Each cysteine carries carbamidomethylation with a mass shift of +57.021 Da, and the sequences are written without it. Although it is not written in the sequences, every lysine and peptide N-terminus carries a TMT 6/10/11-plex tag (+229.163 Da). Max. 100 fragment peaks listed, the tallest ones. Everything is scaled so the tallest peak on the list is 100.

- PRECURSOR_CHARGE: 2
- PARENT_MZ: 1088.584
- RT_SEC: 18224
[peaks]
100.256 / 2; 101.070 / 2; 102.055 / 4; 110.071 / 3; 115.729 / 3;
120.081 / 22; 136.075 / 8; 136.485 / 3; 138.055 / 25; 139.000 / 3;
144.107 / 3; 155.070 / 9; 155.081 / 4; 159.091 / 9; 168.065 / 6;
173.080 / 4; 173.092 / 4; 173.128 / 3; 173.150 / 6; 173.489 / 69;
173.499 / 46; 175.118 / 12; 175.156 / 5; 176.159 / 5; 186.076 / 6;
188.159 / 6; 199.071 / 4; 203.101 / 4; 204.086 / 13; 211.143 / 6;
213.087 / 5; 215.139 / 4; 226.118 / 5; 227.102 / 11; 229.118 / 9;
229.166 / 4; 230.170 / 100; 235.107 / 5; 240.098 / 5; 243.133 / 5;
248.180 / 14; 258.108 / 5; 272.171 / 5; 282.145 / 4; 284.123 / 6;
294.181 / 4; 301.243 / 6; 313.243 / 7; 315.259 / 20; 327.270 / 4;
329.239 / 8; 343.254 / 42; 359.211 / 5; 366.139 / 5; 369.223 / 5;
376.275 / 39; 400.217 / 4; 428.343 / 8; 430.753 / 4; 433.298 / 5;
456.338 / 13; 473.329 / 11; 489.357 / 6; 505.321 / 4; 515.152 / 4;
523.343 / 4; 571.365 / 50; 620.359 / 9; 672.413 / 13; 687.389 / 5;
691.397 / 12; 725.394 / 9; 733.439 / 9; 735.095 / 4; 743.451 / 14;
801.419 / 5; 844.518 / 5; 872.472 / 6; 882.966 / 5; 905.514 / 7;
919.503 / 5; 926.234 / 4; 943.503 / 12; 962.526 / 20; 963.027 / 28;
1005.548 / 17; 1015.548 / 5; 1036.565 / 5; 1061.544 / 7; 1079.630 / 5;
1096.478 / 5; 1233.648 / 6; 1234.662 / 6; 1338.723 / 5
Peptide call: LLDTAFDLDAFKN[+0.9840]FS (prob. 85%)
PTMs: deamidation on N13 | Bond coverage: 9 of 14 | Measured neutral mass: 2175.153 Da | Order taken from the database: F6-D7, L8-D9, F11-N13, F14-S15
Annotation: {"872.472": "y5", "943.503": "y6", "343.254": "b1", "456.338": "b2", "571.365": "b3", "672.413": "b4", "743.451": "b5", "1005.548": "b7", "1233.648": "b9", "962.526": "b13^2+", "235.107": "y2-H2O", "315.259": "a1", "428.343": "a2", "620.359": "internal-FKN[+0.9840]", "691.397": "internal-DAFK", "120.081": "imm(F)", "230.170": "tag ion", "963.027": "b13^2+ isotope", "1234.662": "b9 isotope"}

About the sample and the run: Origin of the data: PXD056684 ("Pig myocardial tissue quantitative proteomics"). The biological source of the sample is Sus scrofa domesticus. Experimental condition: strain: Large White; material: myocardial tissue. Cleaved with trypsin. Tandem mass spectra were obtained on Orbitrap Fusion by means of HCD fragmentation.